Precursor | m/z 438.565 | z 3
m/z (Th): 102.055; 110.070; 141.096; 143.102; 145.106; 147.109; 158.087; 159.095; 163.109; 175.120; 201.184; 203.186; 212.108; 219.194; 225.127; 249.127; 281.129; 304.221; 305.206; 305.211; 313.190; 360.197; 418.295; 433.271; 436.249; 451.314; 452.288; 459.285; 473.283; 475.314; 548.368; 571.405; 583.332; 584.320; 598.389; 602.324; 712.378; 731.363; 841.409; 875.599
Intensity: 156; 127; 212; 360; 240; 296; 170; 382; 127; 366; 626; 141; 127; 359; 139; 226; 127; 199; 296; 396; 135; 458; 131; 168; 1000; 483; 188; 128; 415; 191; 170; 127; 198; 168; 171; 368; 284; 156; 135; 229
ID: [iTRAQ8plex]-MFEELGQR
Confidence in the match: 99%
Other candidates: none
Mods: an iTRAQ 8-plex tag on the N-terminus; Elemental formula: C50[13C]7H92N15[15N]O17S; Bonds covered: 6 of 7; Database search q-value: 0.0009; Protein: Heat shock protein 105 kDa (HSPH1, Q92598); Protein positions: 715-722; Protein's organism: Homo sapiens; Stretches of unproven order: G6-Q7
Identified fragments: 102.055: Imm-E, 175.120: y1, 305.211: tag ion, 360.197: y3, 436.249: b1, 473.283: y4, 583.332: b2, 584.320: y5-H2O, 602.324: y5, 712.378: b3, 731.363: y6, 841.409: b4

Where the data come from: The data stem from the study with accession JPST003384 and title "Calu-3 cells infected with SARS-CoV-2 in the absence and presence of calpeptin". Organism of origin: Homo sapiens. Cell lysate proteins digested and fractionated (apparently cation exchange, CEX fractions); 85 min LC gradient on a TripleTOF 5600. Sample conditions: strain: Calu-3; material: cells. The protein sample was treated with trypsin for digestion. Spectrometer: TripleTOF 5600.